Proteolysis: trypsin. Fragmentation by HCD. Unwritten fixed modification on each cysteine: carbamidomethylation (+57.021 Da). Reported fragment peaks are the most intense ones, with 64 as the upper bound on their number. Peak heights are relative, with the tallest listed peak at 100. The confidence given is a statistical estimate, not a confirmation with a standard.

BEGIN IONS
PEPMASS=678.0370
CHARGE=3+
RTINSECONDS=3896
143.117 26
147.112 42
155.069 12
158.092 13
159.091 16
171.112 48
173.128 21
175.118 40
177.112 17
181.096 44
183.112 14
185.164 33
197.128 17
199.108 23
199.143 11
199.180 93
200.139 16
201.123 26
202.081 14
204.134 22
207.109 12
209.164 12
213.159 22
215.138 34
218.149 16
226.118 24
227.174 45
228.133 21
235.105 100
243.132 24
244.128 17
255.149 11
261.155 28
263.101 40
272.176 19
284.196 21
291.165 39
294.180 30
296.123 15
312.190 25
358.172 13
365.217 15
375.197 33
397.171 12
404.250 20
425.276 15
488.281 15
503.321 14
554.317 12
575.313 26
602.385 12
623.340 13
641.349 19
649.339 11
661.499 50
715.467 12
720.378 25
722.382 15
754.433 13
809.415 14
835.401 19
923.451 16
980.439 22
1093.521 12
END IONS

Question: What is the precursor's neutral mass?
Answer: By the relation M = (m/z − 1.00728) × 3, M is 2031.089 Da.

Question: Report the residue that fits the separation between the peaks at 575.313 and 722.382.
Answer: Here the gap is 147.069, a match for phenylalanine (F) with its residue mass of 147.068.

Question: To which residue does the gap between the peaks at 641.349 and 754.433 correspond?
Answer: Peak-to-peak difference 113.084; matches leucine or isoleucine (L/I), residue mass 113.084.

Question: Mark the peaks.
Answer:
147.112 y1 +K
261.155 y2 +N
375.197 y3 +N
488.281 y4 +L
575.313 y5 +S
722.382 y6 +F
809.415 y7 +S
923.451 y8 +N
227.174 b2 +II
641.349 b6
754.433 b7 +L
244.128 y2-NH3
358.172 y3-NH3
209.164 b2-H2O
623.340 b6-H2O
199.180 a2
294.180 int. PTL-H2O
312.190 int. PTL
425.276 int. PTLL
554.317 int. PTLLE

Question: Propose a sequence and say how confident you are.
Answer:
1. IITDPTLLEINSFSLNNK - 99%

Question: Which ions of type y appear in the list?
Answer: y1, y2, y3, y4, y5, y6, y7 and y8.

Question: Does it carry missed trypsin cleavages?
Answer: None present.

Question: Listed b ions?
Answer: b2, b6 and b7.

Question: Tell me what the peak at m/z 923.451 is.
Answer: m/z: 923.451 | Ion: y8 | Description: the last 8 residues (NSFSLNNK), charge 1+